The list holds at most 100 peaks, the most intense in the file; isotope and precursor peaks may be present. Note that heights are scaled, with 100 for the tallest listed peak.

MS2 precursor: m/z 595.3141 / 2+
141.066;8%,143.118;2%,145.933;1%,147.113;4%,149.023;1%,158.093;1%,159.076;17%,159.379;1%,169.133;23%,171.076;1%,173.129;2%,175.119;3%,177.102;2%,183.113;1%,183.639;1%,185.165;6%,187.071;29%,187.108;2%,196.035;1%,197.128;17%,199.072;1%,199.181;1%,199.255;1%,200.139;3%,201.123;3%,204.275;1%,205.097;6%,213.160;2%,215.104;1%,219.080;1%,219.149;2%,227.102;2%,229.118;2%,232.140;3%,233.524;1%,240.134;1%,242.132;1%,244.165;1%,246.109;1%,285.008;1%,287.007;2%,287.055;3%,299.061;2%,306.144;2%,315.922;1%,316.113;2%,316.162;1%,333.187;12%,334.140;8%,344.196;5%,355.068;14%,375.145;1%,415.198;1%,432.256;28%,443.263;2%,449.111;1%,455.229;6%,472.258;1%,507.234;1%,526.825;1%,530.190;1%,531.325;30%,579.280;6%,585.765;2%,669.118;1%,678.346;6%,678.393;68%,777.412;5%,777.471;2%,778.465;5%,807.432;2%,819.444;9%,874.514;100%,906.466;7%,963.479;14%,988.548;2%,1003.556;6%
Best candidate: GEEPVFVVTGR (0.99)
Monoisotopic mass: 1188.6139 Da
Matched intensity: 68%
Source protein: RNA-binding protein MEX3B (Mex3b, Q69Z36)
Location: 138-148
Precursor neutral mass: 1188.614 Da
Annotated peaks:
158.093	y1-NH3
159.076	a2
169.133	internal-PV-CO
173.129	internal-VT-CO
175.119	y1
183.113	internal-VT-H2O
187.071	b2
197.128	internal-PV
201.123	internal-VT
227.102	internal-EP
232.140	y2
316.113	b3
316.162	y3-NH3
333.187	y3
344.196	internal-PVF
432.256	y4
443.263	internal-PVFV
531.325	y5
678.393	y6
874.514	y8
1003.556	y9

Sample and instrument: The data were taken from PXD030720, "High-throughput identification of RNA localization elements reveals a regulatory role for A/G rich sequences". Taxon: Mus musculus. Sample details: material: RNA pull-down eluate from differentiated neuronal cell lysate; extract: desthiobiotinylated RNA affinity purification. Digest: trypsin. What were the spectra measured on? Q Exactive HF. Fragment peaks have been charge-reduced to 1+ wherever their charge could be determined.